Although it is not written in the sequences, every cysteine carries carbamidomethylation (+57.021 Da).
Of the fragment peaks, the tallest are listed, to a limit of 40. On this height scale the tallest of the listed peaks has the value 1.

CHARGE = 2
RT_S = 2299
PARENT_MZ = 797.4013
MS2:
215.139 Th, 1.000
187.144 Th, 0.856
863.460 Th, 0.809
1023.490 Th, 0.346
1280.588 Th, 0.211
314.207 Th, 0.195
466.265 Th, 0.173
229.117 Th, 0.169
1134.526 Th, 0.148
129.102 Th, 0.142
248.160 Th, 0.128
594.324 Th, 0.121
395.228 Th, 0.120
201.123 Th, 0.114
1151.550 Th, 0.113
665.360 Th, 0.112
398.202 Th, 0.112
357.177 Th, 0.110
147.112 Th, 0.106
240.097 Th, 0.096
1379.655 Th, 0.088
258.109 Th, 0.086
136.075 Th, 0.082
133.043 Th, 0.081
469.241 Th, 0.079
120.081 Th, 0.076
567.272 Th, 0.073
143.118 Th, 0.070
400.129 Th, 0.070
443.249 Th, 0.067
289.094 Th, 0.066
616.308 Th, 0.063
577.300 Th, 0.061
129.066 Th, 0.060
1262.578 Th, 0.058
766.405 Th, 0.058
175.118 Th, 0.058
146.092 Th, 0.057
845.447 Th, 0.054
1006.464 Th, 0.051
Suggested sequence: TLVEQCPTAQAFTK - 0.99
Modifications: only the fixed ones
Formula: C69H112N18O23S
Theoretical neutral mass: 1592.7868 Da
Mass error: +0.8 ppm
Protein: Uncharacterized protein (PTTT1_LOCUS14250, A0A8J9S3Q2)
Location: 60-73
Species: Phaeodactylum tricornutum
Observed mass: 1592.788 Da
Order not fixed by the main ion series: T1-L2
Interpreted peaks:
y1 147.112
y2 248.160
y3 395.228
y4 466.265
y5 594.324
y6 665.360
y7 766.405
y8 863.460
y9 1023.490
y10 1151.550
y11 1280.588
y12 1379.655
b2 215.139
b3 314.207
b4 443.249
y1-H2O 129.102
y5-NH3 577.300
y8-H2O 845.447
y9-NH3 1006.464
y10-NH3 1134.526
y10-H2O++ 567.272
y11-H2O 1262.578
a2 187.144
internal-VE-CO 201.123
internal-VE 229.117
internal-EQ-H2O 240.097
internal-EQ 258.109
internal-QC 289.094
internal-VEQ 357.177
internal-PTAQ 398.202
internal-PTAQA 469.241
internal-PTAQAF 616.308
F immonium 120.081
C(cam) immonium 133.043

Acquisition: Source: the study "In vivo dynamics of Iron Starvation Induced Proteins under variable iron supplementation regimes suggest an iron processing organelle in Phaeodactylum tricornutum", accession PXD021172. The sample is from Phaeodactylum tricornutum. Experimental condition: material: cells. Digested with trypsin. The mass spectrometer used for acquisition was Q Exactive Plus.